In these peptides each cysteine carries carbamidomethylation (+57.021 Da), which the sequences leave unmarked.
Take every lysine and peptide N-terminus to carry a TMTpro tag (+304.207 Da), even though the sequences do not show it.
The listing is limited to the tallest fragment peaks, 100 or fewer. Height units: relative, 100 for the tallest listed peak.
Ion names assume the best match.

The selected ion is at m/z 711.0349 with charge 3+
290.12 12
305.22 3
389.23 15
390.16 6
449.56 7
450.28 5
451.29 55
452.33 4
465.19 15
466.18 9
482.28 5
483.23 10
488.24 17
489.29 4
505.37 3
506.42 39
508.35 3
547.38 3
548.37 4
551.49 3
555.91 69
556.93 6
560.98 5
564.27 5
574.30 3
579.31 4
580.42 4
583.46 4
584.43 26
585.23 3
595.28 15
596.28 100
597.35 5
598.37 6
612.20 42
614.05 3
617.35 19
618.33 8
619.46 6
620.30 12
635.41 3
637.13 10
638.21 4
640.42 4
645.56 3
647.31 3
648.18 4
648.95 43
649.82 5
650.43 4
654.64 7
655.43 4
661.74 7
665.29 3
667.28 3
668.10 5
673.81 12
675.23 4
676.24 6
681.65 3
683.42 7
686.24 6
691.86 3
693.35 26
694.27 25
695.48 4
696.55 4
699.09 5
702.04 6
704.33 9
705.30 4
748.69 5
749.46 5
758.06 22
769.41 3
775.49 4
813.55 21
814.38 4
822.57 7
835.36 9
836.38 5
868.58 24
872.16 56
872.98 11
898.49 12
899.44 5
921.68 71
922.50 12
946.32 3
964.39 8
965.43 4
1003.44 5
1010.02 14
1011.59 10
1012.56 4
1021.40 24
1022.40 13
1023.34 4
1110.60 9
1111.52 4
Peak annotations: 290.12 y2 +DR | 389.23 y3 +V | 488.24 y4 +V | 617.35 y5 +E | 704.33 y6 +S | 835.36 y7 +M | 964.39 y8 +E | 1021.40 y9 +G | 769.41 b4 | 898.49 b5 +E | 1011.59 b6 +L | 506.42 b6 2+ | 1110.60 b7 +V | 555.91 b7 2+ | 584.43 b8 2+ +G | 648.95 b9 2+ +E | 758.06 b11 2+ +MS | 872.16 b13 2+ +EV | 921.68 b14 2+ +V | 813.55 b12-H2O 2+ | 390.16 y3 M+1 | 489.29 y4 M+1 | 618.33 y5 M+1 | 705.30 y6 M+1 | 836.38 y7 M+1 | 899.44 b5 M+1 | 965.43 y8 M+1 | 1012.56 b6 M+1 | 1022.40 y9 M+1 | 1111.52 b7 M+1
Candidate sequences: {"YTSIELVGEMSEVVDR": "90%"}
Chemical formula: C86[13C]7H152N20[15N]2O32S
Error: -0.5 ppm
Matched intensity: 47%
Cleavages seen: 11 of 15
Organism: Homo sapiens
Order taken from the database: Y1-I4, D15-R16

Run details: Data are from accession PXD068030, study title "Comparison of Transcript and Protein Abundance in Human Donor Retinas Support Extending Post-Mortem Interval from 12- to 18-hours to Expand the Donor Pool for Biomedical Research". Sample organism: Homo sapiens. Sample details: material: retina (macular punch inferior to fovea); mixed in multiplex: post-mortem interval 12 h and 18 h, 7 donors; fraction: high pH fraction 21% acetonitrile. Protein digestion was performed with trypsin. Instrument = Orbitrap Eclipse; fragmentation = CID. The fragment scans are low resolution (about ±0.5 m/z).